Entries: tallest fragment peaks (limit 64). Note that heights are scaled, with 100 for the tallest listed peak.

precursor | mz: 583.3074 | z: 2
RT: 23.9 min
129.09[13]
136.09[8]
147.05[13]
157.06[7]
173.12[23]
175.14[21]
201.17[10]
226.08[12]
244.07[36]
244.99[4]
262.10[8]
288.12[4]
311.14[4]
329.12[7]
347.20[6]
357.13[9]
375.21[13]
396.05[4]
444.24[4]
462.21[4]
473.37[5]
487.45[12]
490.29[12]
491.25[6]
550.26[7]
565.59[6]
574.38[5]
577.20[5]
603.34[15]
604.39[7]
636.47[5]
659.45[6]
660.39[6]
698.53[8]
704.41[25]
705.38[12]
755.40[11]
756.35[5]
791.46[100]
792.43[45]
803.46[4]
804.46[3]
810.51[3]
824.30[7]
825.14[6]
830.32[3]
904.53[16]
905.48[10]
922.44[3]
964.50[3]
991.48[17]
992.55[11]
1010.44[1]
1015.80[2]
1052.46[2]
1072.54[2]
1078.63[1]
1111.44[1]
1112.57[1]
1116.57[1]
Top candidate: SSSISTIDTVR, probability 99%
Mass error: +1.4 ppm; Bonds covered: 6 of 10; Source protein: Centrosome-associated protein ALMS1 (Alms1, Q8K4E0); Residues: 2873-2883; Species: Mus musculus; Residues the ladder does not order: D8-R11
Fragment assignments:
129.09[13] "?"
136.09[8] "?"
147.05[13] "a2"
157.06[7] "b2-H2O"
173.12[23] "?"
175.14[21] "y1 or b2"
201.17[10] "?"
226.08[12] "?"
244.07[36] "b3-H2O"
244.99[4] "?"
262.10[8] "b3"
288.12[4] "?"
311.14[4] "?"
329.12[7] "?"
347.20[6] "a4"
357.13[9] "b4-H2O"
375.21[13] "b4 or y3"
396.05[4] "?"
444.24[4] "b5-H2O"
462.21[4] "b5"
473.37[5] "?"
487.45[12] "y9-H2O^2+"
490.29[12] "y4"
491.25[6] "?"
550.26[7] "?"
565.59[6] "?"
574.38[5] "prec-H2O^2+"
577.20[5] "?"
603.34[15] "y5"
604.39[7] "y5 13C"
636.47[5] "?"
659.45[6] "?"
660.39[6] "?"
698.53[8] "?"
704.41[25] "y6"
705.38[12] "y6 13C"
755.40[11] "?"
756.35[5] "?"
791.46[100] "y7"
792.43[45] "y7 13C"
803.46[4] "?"
804.46[3] "?"
810.51[3] "?"
824.30[7] "?"
825.14[6] "?"
830.32[3] "?"
904.53[16] "y8"
905.48[10] "y8 13C"
922.44[3] "?"
964.50[3] "?"
991.48[17] "b10 or y9"
992.55[11] "?"
1010.44[1] "?"
1015.80[2] "?"
1052.46[2] "?"
1072.54[2] "?"
1078.63[1] "y10"
1111.44[1] "?"
1112.57[1] "?"
1116.57[1] "?"

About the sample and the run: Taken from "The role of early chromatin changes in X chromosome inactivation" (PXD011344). The sample was prepared from Mus musculus. Conditions of this sample: strain: TX1072 female embryonic stem cell line or derived clone; material: embryonic stem cell nuclear extract; extract: anti-FLAG immunoprecipitation, on-bead digest. Digestion: trypsin. The instrument in this experiment was Orbitrap Fusion; ions were fragmented by HCD. Fragment tolerance: 0.5 m/z.